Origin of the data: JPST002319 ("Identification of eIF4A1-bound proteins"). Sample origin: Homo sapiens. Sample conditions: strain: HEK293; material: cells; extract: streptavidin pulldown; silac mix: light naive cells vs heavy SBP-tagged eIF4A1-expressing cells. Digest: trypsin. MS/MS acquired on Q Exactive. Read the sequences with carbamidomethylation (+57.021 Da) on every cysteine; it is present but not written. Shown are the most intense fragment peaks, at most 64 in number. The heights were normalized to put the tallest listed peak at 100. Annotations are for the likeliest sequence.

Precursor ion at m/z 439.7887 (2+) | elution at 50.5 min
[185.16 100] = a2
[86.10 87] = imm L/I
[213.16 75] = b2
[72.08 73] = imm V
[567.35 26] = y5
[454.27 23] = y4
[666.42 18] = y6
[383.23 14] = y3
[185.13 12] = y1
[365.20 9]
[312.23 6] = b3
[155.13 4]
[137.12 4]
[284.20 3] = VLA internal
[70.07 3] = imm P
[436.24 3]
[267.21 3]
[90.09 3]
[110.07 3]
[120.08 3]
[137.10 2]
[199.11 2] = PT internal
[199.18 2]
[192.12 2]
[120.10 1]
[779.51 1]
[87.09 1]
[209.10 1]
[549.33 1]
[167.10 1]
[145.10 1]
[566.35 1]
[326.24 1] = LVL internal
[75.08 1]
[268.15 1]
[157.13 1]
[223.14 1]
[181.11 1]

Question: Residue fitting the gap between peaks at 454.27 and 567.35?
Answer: Difference 113.08, in line with leucine or isoleucine (L/I) (residue mass 113.08).

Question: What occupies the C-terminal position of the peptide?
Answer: Arginine, written R.

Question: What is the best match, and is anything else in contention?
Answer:
1) VLVLAPTR[+10.0083]: 99%

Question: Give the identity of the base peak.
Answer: The signal at m/z 185.16 corresponds to a2, namely the first 2 residues (VL), charge 1+, minus CO.